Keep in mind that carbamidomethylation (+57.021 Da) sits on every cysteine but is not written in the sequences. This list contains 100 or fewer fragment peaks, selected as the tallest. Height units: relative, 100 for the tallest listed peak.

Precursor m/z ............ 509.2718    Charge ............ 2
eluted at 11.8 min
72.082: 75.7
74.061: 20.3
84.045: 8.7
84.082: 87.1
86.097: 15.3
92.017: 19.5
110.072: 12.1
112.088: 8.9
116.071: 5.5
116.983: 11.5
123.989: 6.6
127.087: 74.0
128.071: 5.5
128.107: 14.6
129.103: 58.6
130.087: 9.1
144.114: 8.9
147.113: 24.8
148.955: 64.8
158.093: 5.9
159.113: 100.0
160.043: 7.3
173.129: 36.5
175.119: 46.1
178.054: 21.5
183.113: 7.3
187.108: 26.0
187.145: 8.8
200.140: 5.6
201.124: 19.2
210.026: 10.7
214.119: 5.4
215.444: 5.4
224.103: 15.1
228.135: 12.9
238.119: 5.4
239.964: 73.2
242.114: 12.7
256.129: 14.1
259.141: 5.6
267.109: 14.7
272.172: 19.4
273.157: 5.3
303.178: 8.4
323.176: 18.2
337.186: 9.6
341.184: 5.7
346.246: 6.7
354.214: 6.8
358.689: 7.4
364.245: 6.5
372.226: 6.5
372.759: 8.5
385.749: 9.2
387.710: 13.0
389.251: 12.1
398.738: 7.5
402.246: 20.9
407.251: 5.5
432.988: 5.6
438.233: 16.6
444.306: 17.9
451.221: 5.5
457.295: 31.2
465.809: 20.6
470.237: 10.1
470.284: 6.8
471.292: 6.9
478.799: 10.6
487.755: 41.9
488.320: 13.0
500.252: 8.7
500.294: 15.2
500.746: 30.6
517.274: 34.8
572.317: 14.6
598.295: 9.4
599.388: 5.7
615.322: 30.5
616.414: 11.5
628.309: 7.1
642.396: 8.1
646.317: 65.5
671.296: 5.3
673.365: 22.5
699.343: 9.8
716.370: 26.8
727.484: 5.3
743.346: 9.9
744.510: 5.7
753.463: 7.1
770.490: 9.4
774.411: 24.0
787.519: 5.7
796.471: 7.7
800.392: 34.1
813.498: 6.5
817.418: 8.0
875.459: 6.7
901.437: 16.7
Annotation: -
Peptide: unknown

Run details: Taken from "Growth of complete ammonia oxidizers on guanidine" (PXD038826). The biological source of the sample is Candidatus Nitrospira inopinata. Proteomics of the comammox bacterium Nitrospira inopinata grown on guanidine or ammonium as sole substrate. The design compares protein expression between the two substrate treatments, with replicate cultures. Cleaved with trypsin. Precursors were fragmented using HCD; instrument: Q Exactive HF.